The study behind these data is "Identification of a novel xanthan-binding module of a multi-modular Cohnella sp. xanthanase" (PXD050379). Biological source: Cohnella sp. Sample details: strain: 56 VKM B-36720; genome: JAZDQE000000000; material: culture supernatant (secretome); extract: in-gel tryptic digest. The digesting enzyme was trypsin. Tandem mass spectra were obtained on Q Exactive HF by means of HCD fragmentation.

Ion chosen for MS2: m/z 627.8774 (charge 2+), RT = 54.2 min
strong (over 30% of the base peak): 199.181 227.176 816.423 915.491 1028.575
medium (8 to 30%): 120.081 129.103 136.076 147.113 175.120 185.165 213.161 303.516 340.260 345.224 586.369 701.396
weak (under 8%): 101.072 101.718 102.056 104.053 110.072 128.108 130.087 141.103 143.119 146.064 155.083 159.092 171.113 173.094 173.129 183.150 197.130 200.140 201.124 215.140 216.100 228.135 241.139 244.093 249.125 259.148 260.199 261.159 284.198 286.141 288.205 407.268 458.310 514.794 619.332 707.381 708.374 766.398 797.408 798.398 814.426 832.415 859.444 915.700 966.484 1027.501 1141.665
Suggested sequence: LLIVDDQIGIR (confidence 99%)
Calculated monoisotopic mass: 1253.7343 Da
Matched intensity: 73%
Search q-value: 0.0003
Protein: Response regulator (KB449_28260, A0ABT6TSF4)
Residues: 6-16
Peak identities: 101.072 imm. Q; 143.119 internal-IG-CO; 171.113 internal-IG; 175.120 y1; 185.165 internal-IV-CO; 199.181 a2; 213.161 internal-IV; 216.100 internal-DQ-CO; 227.176 b2; 244.093 internal-DQ; 284.198 internal-IGI; 288.205 y2; 340.260 b3; 345.224 y3; 458.310 y4; 514.794 y9²⁺; 586.369 y5; 701.396 y6; 816.423 y7; 915.491 y8; 1028.575 y9; 1141.665 y10